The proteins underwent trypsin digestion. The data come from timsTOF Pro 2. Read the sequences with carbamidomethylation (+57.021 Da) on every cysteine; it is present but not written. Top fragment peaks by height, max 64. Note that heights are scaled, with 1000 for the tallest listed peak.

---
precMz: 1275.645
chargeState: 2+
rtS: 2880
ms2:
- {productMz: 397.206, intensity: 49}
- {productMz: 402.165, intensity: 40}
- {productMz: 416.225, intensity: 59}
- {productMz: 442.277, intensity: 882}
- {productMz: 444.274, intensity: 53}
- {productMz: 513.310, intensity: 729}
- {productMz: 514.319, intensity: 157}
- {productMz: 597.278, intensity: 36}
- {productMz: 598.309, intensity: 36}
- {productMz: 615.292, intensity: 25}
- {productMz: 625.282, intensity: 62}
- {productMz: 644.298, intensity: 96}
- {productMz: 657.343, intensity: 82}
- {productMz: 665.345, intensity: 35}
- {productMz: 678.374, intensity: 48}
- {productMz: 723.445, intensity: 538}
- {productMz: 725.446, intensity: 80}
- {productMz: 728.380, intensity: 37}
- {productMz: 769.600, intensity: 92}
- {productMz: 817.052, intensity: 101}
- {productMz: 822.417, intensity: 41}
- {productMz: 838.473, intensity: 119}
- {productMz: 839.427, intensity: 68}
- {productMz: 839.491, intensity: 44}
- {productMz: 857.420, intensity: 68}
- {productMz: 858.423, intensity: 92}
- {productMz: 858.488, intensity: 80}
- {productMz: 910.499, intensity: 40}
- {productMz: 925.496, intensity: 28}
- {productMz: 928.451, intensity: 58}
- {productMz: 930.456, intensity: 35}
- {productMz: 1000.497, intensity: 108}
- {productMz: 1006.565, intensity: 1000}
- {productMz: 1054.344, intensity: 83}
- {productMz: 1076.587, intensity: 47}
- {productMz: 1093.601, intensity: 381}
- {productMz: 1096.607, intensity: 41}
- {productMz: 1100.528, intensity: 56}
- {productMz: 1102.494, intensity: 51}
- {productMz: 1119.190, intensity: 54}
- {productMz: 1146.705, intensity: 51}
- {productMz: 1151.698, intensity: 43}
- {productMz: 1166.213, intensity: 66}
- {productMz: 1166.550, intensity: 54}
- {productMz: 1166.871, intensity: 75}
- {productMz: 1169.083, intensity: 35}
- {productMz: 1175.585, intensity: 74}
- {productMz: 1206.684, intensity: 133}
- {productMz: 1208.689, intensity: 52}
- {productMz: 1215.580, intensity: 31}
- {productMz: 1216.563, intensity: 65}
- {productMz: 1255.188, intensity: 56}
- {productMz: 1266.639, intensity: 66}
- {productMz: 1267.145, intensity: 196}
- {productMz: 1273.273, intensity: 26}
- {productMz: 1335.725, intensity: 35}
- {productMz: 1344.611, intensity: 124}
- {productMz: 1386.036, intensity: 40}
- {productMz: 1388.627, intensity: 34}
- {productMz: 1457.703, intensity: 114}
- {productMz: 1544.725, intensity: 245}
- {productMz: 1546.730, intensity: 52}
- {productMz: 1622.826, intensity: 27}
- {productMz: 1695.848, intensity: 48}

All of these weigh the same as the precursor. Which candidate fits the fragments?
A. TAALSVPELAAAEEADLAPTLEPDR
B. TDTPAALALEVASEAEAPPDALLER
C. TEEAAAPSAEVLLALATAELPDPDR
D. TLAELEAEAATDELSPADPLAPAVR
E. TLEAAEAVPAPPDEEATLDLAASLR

Choice D (TLAELEAEAATDELSPADPLAPAVR). Matched b and y ions stand at 0 for A, 1 for B, 0 for C, 18 for D and 2 for E.

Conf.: near certain
Explained peaks: b4-H2O 397.206, y4 442.277, y5 513.310, b6 657.343, y7 723.445, b7 728.380, y8 838.473, b8-H2O 839.427, b8 857.420, b9 928.451, y10 1006.565, y11-NH3 1076.587, y11 1093.601, b11 1100.528, y12 1206.684, b12 1215.580, parent-H2O++ 1266.639, parent-NH3++ 1267.145, y13 1335.725, b13 1344.611, b14 1457.703, b15 1544.725, y16 1622.826